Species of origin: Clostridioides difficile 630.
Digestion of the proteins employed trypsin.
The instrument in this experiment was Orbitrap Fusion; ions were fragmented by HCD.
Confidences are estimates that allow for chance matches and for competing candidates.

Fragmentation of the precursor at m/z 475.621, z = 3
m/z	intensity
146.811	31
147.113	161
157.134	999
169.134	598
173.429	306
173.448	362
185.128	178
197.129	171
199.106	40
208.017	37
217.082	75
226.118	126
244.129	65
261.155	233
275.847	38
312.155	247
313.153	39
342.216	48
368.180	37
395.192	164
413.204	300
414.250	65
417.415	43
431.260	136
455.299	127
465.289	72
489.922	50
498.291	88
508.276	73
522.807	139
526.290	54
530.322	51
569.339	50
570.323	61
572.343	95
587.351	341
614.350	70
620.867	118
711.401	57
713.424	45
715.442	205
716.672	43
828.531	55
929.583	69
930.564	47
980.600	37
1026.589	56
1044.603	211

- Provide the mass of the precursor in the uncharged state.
  It is 1423.841 Da, since (m/z − 1.00728) × 3 gives that value.

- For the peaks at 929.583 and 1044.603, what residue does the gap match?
  Delta = 115.020; match: aspartate (D) (residue mass 115.027).

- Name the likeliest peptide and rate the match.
  AIPVDTIKGVGINK
Match probability: 99%

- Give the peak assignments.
  147.11  y(1)
261.16  y(2)
431.26  y(4)
530.32  y(5)
587.35  y(6)
715.44  y(7)
828.53  y(8)
929.58  y(9)
465.29  y(9)(2+)
1044.60  y(10)
522.81  y(10)(2+)
572.34  y(11)(2+)
620.87  y(12)(2+)
414.25  y(12)(3+)
185.13  b(2)
244.13  y(2)-NH3
570.32  y(6)-NH3
1026.59  y(10)-H2O
157.13  a(2)
169.13  int. PV-CO
197.13  int. PV
217.08  int. DT
312.16  int. PVD
342.22  int. KGVG
413.20  int. PVDT
526.29  int. PVDTI